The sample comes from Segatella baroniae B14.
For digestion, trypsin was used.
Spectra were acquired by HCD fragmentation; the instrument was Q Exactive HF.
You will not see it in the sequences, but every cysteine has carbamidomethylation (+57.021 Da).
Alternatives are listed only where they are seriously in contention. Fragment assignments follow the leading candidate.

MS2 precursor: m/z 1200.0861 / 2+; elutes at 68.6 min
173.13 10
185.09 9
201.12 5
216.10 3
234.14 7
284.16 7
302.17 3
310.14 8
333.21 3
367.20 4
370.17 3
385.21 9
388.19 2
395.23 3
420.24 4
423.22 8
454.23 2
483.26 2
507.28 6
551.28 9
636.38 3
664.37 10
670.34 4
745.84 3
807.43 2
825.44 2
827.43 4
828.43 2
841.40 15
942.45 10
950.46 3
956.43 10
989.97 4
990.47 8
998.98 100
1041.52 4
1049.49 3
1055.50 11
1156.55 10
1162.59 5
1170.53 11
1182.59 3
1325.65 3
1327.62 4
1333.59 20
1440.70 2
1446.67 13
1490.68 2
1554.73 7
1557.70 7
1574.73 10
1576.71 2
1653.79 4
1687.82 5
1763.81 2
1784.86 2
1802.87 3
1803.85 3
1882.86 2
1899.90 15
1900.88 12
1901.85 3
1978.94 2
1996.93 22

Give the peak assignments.
y18(2+) = 998.98; y18 = 1996.93; y12 = 1333.59; y8 = 841.40; y17 = 1899.90; y13 = 1446.67; y10 = 1055.50; y11 = 1170.53; y9 = 956.43; int. PPDIQI = 664.37; y14 = 1574.73; a2 = 173.13; b4-H2O = 385.21; int. PPDIQ = 551.28; int. PPD = 310.14; y18-NH3(2+) = 990.47; int. PPDI = 423.22; b3-H2O = 284.16; y2 = 234.14; y14-NH3 = 1557.70; y5 = 507.28; b2 = 201.12; y15 = 1687.82; y18-H2O(2+) = 989.97; y4 = 420.24; y6 = 670.34; b3 = 302.17; y19(2+) = 1049.49; y3 = 333.21; y17(2+) = 950.46; int. PDIQ = 454.23; b8 = 825.44; y18-H2O = 1978.94; y17-NH3 = 1882.86

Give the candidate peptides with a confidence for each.
SLTTPPDIQIYDVDGNYSSVSK
Conf.: 99%

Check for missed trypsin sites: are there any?
Count: 0.

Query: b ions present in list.
b2, b3 and b8.

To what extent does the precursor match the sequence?
With a calculated m/z of 1200.0843, the error comes to +1.5 ppm.